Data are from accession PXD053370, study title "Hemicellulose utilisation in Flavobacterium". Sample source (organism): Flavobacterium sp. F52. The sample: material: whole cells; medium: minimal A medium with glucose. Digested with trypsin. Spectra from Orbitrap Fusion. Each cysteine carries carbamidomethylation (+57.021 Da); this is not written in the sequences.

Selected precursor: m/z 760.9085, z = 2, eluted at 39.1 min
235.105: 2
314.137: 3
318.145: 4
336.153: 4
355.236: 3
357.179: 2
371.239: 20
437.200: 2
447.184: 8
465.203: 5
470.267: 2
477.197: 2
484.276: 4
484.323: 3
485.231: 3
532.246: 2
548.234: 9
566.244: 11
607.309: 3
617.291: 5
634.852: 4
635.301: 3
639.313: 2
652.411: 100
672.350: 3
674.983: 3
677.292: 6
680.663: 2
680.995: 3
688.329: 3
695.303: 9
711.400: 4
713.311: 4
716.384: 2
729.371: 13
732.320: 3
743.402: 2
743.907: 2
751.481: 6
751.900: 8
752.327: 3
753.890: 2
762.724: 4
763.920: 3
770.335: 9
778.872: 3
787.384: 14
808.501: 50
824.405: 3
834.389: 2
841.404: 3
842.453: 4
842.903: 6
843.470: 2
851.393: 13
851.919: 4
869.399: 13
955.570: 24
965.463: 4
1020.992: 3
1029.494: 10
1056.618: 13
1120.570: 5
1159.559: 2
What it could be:
1. AYTETFGVPAIPVR, probability 99%
Modifications: none; Precursor mass error: -0.7 ppm; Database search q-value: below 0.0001; Source protein: Acetylornithine deacetylase/Succinyl-diaminopimelate desuccinylase (BB050_01256, A0A1G5B7J1); Measured neutral mass: 1519.802 Da; Residues whose order the peaks leave open: A1-Y2, P9-A10, P12-R14
Fragment annotation: 235.105 = b2, 318.145 = b3-H2O, 336.153 = b3, 371.239 = y3, 447.184 = b4-H2O, 484.323 = y4, 548.234 = b5-H2O, 566.244 = b5, 634.852 = y12-H2O(2+), 652.411 = y6, 695.303 = b6-H2O, 713.311 = b6, 716.384 = y13-H2O(2+), 751.481 = y7, 751.900 = p-H2O(2+), 752.327 = b7-H2O, 770.335 = b7, 808.501 = y8, 841.404 = a8, 851.393 = b8-H2O, 869.399 = b8, 955.570 = y9, 1056.618 = y10